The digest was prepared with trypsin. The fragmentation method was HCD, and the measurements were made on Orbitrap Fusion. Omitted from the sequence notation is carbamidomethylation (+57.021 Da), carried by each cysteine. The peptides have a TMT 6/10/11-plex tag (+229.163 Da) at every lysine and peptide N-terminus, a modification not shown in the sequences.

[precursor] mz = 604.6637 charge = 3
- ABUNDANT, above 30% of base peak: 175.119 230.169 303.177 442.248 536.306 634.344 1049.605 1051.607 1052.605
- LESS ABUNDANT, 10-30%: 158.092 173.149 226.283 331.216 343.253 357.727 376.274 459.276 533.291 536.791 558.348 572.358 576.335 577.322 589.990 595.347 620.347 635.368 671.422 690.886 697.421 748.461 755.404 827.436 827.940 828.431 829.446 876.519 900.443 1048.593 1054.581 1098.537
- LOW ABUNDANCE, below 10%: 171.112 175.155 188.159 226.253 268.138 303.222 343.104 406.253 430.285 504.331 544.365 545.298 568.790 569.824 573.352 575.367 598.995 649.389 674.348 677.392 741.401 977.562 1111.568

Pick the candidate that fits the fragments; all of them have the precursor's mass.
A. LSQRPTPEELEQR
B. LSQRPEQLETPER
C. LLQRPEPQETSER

The answer is A. Matching b and y ions: 15 for A, 7 for B and 2 for C.

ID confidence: 0.99
Interpreted peaks:
230.169  whole tag
175.119  y1
303.177  y2
634.344  b9^2
900.443  y7
1098.537  y9
697.421  b4-NH3
755.404  b11^2
690.886  b10^2
343.253  b1
158.092  y1-NH3
558.348  b3
357.727  b4^2
569.824  b8^2
674.348  y5
598.995  p-NH3^3
406.253  b5^2
430.285  b2
545.298  y4